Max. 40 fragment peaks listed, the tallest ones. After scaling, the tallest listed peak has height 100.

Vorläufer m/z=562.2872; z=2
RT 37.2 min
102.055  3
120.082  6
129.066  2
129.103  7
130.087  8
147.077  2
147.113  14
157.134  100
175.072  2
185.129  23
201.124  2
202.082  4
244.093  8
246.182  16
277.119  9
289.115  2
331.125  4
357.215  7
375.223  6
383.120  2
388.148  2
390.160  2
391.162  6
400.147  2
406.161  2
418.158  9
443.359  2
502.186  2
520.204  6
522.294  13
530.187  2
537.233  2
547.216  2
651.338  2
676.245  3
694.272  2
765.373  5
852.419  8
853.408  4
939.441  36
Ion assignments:
| m/z | ion |
|---|---|
| 147.11 | y1 |
| 246.18 | y2 |
| 375.22 | y3 |
| 522.29 | y4 |
| 651.34 | y5 |
| 765.37 | y6 |
| 852.42 | y7 |
| 939.44 | y8 |
| 185.13 | b2 |
| 129.10 | y1-H2O |
| 130.09 | y1-NH3 |
| 357.22 | y3-H2O |
| 157.13 | a2 |
| 147.08 | SS-CO internal |
| 175.07 | SS internal |
| 201.12 | LS internal |
| 202.08 | SN internal |
| 244.09 | NE internal |
| 277.12 | EF internal |
| 289.12 | SSN internal |
| 331.13 | SNE internal |
| 391.16 | NEF internal |
| 406.16 | EFE internal |
| 418.16 | SSNE internal |
| 520.20 | NEFE internal |
| 102.06 | imm. E |
| 120.08 | imm. F |
Top candidate: ALSSNEFEVK 0.99
Mods: none
Molecular formula: C49H78N12O18
Theoretical neutral mass: 1122.5557 Da
Bond coverage: 8 of 9
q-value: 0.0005
Protein match: Lipoprotein (HMPREF9195_01444, A0AA87NQL0)
Neutral mass: 1122.560 Da
Order taken from the database: A1-L2

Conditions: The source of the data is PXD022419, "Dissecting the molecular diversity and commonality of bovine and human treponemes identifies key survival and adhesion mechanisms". Sample conditions: material: cell pellet. The digestion used trypsin. Run on Q Exactive.